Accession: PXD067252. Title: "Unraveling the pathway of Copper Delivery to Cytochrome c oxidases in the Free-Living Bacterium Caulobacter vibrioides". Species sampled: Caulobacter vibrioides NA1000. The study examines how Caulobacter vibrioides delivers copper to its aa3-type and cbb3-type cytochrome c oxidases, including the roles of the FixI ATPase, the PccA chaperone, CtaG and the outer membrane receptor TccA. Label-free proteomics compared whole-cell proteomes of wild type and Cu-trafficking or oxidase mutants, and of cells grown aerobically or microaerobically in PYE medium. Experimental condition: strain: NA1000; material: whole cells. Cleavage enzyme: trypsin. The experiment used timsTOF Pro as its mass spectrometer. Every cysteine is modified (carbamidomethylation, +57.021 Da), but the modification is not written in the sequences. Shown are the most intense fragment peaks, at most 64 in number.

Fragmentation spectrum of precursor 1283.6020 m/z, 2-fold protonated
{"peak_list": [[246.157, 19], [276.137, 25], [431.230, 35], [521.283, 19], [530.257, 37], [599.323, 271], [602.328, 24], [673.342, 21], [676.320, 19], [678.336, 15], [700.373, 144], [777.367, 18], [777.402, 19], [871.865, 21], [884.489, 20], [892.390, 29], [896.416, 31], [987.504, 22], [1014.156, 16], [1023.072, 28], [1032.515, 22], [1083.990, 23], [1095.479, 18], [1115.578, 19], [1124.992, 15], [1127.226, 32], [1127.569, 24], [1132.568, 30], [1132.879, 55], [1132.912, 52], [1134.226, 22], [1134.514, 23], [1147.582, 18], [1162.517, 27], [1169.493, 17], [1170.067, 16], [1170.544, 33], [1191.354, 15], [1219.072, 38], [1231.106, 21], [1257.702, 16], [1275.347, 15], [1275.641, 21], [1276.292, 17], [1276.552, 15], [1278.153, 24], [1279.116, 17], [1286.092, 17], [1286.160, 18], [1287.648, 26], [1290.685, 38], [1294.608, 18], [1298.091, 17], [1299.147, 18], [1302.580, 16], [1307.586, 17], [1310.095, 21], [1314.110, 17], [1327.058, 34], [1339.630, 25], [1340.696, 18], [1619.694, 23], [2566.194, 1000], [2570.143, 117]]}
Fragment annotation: 246.16 y2 | 431.23 y4 | 599.32 y6 | 700.37 y7 | 884.49 y9 | 676.32 b6 | 777.37 b7 | 1340.70 y14-H2O | 1124.99 y23-NH3^2 | 530.26 b5-H2O
Leading candidate: DLATFQTNSDGGVGCGTALTPAGQAR via the M+1 peak
ID confidence: about even
Other possibilities: DLATFQTN[+0.9840]SDGGVGCGTALTPAGQAR, less likely
Either deamidation, or the instrument picked a heavier isotope.
From protein: TonB-dependent receptor (CCNA_03444, A0A0H3CDA5)
Location: 482-507
Measured neutral mass: 2565.189 Da (M+1 peak)